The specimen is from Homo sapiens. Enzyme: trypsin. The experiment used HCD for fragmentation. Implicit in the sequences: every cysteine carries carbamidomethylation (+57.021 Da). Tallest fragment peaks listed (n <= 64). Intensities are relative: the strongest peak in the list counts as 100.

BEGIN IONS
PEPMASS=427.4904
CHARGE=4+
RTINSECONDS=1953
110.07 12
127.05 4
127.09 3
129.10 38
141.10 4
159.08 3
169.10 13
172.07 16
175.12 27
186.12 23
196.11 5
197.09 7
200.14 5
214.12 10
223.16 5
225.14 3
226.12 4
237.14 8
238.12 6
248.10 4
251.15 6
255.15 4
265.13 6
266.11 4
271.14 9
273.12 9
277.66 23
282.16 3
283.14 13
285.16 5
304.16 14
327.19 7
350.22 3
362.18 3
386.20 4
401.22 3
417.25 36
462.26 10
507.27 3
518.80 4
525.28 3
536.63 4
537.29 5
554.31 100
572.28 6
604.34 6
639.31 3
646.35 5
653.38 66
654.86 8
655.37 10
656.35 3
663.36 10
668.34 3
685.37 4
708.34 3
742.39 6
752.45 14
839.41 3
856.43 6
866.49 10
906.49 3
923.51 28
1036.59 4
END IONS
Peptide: VNGKTGNLGNVVHIER (prob. 0.99)
Formula: C72H123N25O23
Monoisotopic mass: 1705.9224 Da
Mass error: +5.9 ppm
Explained intensity: 74%
Protein: Ribosomal protein eL22-like (RPL22L1, Q6P5R6)
Position in protein: 44-59
Taxon: Homo sapiens
Order not fixed by the main ion series: G6-N7
Peak assignments: y1 (175.12), y2 (304.16), y3 (417.25), y4 (554.31), y4^2 (277.66), y5 (653.38), y5^2 (327.19), y6 (752.45), y7 (866.49), y8 (923.51), y8^2 (462.26), y9 (1036.59), y9^2 (518.80), y11^2 (604.34), y12^2 (654.86), y15^3 (536.63), b2 (214.12), b3 (271.14), y4-NH3 (537.29), y8-NH3 (906.49), y12-NH3^2 (646.35), b2-H2O (196.11), b2-NH3 (197.09), a2 (186.12), int. TG (159.08), int. NG (172.07), int. HI-CO (223.16), int. VH (237.14), int. HI (251.15), int. TGN (273.12), int. GNL (285.16), int. VHI (350.22), int. TGNL (386.20), int. NGKT (401.22), H immonium (110.07)